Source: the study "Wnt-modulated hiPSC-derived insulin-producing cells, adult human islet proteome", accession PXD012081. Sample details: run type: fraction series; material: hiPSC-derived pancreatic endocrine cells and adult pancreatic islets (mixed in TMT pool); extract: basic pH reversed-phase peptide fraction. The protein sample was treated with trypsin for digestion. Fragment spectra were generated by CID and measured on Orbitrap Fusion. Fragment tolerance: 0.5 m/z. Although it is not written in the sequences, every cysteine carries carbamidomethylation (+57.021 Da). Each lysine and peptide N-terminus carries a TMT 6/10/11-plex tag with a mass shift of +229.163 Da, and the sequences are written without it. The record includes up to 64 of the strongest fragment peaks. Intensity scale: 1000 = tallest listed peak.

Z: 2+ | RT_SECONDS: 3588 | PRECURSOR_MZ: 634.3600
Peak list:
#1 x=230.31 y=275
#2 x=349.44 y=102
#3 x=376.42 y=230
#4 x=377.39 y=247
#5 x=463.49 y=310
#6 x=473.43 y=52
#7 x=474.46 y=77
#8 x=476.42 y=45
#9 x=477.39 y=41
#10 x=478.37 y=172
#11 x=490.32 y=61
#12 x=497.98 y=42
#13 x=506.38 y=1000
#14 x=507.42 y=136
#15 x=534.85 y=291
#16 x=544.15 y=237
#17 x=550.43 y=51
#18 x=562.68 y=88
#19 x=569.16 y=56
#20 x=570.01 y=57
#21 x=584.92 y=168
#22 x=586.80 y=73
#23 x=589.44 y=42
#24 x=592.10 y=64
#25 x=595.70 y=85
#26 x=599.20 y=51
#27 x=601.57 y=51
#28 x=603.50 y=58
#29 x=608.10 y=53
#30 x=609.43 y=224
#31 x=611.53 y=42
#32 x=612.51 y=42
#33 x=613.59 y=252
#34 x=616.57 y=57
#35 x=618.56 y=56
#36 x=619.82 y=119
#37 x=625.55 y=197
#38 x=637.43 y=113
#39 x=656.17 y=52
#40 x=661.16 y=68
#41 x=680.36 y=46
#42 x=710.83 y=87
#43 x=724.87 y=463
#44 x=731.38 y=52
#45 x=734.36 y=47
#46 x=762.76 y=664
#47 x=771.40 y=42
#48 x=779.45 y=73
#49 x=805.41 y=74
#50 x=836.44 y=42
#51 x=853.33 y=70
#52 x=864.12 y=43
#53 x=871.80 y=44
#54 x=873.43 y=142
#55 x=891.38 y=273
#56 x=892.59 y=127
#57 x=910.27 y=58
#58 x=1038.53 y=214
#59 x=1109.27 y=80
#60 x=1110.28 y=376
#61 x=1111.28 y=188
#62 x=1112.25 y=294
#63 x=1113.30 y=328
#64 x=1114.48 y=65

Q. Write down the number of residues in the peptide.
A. The peptide has 7 residues.

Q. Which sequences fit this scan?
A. FEMPASK
Confidence: confident
Other candidates: none

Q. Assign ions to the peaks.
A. 349.44 a1, 376.42 y1, 377.39 b1, 463.49 y2, 478.37 a2, 506.38 b2, 507.42 b2 M+1, 609.43 a3, 613.59 y4-H2O, 625.55 prec-H2O 2+, 637.43 b3, 734.36 b4, 762.76 y5, 805.41 b5, 892.59 b6

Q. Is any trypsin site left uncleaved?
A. It has none.

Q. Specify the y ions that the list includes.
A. y1, y2 and y5.